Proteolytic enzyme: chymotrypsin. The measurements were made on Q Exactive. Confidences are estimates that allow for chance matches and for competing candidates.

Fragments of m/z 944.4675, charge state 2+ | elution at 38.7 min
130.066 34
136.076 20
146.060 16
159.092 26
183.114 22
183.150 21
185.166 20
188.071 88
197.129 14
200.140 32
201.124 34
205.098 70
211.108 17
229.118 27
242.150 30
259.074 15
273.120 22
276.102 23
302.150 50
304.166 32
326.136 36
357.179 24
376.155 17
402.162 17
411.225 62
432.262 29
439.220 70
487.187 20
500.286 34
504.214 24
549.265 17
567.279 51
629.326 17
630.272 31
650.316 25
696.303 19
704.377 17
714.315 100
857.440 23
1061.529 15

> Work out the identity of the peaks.
159.092 imm. W; 183.114 a2; 200.140 int. AK; 201.124 int. DL-28; 205.098 y1; 211.108 b2; 229.118 int. DL; 242.150 int. LQ; 273.120 int. SNA; 276.102 int. QM(ox); 304.166 y2; 326.136 b3; 357.179 int. DLQ; 376.155 int. M(ox)ID; 402.162 int. ESNA; 411.225 a4; 432.262 y3; 439.220 b4; 504.214 int. DLQM(ox); 549.265 b5-18; 567.279 b5; 650.316 b6-64; 696.303 b6-18; 704.377 y6; 714.315 b6; 1061.529 y9

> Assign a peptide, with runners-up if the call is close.
(pyro)-QVDLQM(ox)IDLESNAKVW (high)

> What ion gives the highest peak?
The ion observed at m/z 714.315 is b6. It represents the first 6 residues (QVDLQM), charge 1+.

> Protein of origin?
Penicillin-binding protein activator LpoB (NITMOv2_3177, A0A0K2GF46), residues 171 to 186.

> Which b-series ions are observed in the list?
b2, b3, b4, b5 and b6.